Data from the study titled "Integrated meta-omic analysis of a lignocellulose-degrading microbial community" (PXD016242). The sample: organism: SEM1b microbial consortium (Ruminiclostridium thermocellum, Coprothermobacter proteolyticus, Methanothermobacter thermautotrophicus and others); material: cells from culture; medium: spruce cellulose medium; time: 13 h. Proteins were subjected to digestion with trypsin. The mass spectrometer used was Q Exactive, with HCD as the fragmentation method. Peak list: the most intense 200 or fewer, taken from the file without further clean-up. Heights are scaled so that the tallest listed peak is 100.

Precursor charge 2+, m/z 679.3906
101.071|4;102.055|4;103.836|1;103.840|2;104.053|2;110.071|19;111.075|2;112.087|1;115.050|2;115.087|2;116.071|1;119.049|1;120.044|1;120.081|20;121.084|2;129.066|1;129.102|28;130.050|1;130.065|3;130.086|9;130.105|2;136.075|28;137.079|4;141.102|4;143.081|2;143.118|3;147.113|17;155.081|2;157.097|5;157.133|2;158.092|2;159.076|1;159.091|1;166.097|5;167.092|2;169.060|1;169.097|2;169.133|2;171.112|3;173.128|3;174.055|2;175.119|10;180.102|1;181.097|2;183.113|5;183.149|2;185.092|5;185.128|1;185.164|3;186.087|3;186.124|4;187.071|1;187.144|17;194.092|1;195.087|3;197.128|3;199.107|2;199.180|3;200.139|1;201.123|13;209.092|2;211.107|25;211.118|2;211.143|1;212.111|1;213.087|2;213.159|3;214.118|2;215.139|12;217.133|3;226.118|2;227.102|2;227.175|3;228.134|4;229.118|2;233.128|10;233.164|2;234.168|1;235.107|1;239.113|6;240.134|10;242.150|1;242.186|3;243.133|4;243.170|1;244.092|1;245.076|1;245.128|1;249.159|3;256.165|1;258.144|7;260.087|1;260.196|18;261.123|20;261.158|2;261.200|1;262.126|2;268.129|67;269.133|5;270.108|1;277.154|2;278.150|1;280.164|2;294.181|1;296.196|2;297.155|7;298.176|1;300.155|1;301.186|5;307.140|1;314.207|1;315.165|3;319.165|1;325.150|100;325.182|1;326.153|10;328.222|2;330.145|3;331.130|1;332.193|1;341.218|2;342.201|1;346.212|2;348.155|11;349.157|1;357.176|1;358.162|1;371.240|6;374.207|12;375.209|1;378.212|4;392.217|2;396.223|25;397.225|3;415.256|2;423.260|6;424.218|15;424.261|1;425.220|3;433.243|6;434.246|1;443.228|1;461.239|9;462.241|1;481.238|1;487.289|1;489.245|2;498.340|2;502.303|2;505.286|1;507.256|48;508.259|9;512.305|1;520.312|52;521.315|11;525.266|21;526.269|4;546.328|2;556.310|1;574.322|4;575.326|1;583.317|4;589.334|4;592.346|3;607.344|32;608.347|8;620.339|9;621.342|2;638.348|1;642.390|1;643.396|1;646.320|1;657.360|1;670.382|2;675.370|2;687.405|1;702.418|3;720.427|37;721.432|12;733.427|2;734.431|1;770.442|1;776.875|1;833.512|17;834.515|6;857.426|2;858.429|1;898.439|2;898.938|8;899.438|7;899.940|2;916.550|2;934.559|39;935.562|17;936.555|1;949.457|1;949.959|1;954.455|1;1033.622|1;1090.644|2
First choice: IN(-nh3)GGVTILSPYLK - fair
Peak labels: internal-GG = 115.050, y1-H2O = 129.102, y1-NH3 = 130.086, imm Y = 136.075, imm Y 13C = 137.079, y1 = 147.113, internal-GV = 157.097, internal-VT-CO = 173.128, a2 = 183.113, internal-SP = 185.092, internal-TI-CO = 187.144, internal-TI-H2O = 197.128, internal-IL-CO = 199.180, internal-VT = 201.123, b2 = 211.107, b2 13C = 212.111, internal-GGV = 214.118, internal-TI = 215.139, internal-IL = 227.175, internal-PY-CO = 233.128, a3 = 240.134, y2-H2O = 242.186, y2-NH3 = 243.170, internal-YL-CO = 249.159, internal-GVT = 258.144, y2 = 260.196, internal-PY = 261.123, y2 13C = 261.200, internal-PY 13C = 262.126, b3 = 268.129, b3 13C = 269.133, internal-YL = 277.154, internal-LSP-H2O = 280.164, internal-VTI-H2O = 296.196, a4 = 297.155, internal-LSP = 298.176, b4-H2O = 307.140, internal-VTI = 314.207, internal-GGVT = 315.165, b4 = 325.150, b4 13C = 326.153, internal-TIL = 328.222, internal-SPY-H2O = 330.145, internal-SPY = 348.155, internal-SPY 13C = 349.157, internal-PYL = 374.207, internal-PYL 13C = 375.209, a5 = 396.223, a5 13C = 397.225, internal-TILS = 415.256, y3 = 423.260, b5 = 424.218, y3 13C = 424.261, b5 13C = 425.220, internal-LSPY = 461.239, internal-LSPY 13C = 462.241, y4-H2O = 502.303, b6-H2O = 507.256, b6-H2O 13C = 508.259, y4 = 520.312, y4 13C = 521.315, b6 = 525.266, b6 13C = 526.269, y5-H2O = 589.334, y5 = 607.344, y5 13C = 608.347, b7-H2O = 620.339, b7-H2O 13C = 621.342, b7 = 638.348, precursor-H2O^2+ = 670.382, y6-H2O = 702.418, y6 = 720.427, y6 13C = 721.432, b8-H2O = 733.427, b8-H2O 13C = 734.431, y7 = 833.512, y7 13C = 834.515, y8-H2O = 916.550, y8 = 934.559, y8 13C = 935.562, y9 = 1033.622, y10 = 1090.644